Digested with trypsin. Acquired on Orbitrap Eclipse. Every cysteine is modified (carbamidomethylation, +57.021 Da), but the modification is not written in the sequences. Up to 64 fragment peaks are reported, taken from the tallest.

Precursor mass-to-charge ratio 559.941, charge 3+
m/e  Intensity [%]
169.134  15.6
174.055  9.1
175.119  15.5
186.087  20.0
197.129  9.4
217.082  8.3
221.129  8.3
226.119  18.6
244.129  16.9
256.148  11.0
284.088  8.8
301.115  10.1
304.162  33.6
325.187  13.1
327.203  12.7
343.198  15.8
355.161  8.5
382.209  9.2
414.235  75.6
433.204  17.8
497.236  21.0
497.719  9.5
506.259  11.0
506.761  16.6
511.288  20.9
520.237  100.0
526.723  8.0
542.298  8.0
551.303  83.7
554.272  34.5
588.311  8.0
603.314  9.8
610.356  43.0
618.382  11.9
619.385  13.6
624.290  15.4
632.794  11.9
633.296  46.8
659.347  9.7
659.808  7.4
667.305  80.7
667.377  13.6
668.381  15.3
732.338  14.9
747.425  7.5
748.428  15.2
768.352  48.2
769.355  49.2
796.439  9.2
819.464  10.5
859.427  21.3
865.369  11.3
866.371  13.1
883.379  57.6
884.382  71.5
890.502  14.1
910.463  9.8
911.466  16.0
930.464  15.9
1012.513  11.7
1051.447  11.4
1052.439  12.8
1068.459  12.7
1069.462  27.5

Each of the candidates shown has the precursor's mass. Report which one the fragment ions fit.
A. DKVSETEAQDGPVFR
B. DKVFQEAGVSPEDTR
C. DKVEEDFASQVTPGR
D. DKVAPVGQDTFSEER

The answer is D. Matched b and y ions per candidate: 3 for A, 4 for B, 3 for C and 18 for D.

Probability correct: 0.99
Interpreted peaks:
169.134,int PV-CO
175.119,y(1)
186.087,int GQ
197.129,int PV
217.082,int DT
226.119,b(2)-H2O
244.129,b(2)
256.148,b(5)^2+
301.115,int GQD
304.162,y(2)
325.187,b(3)-H2O
343.198,b(3)
382.209,int PVGQ
414.235,b(4)
433.204,y(3)
497.236,int PVGQD
506.259,b(10)^2+
511.288,b(5)
520.237,y(4)
610.356,b(6)
632.794,y(11)^2+
667.305,y(5)
667.377,b(7)
768.352,y(6)
865.369,y(7)-H2O
883.379,y(7)
910.463,b(9)
1068.459,y(9)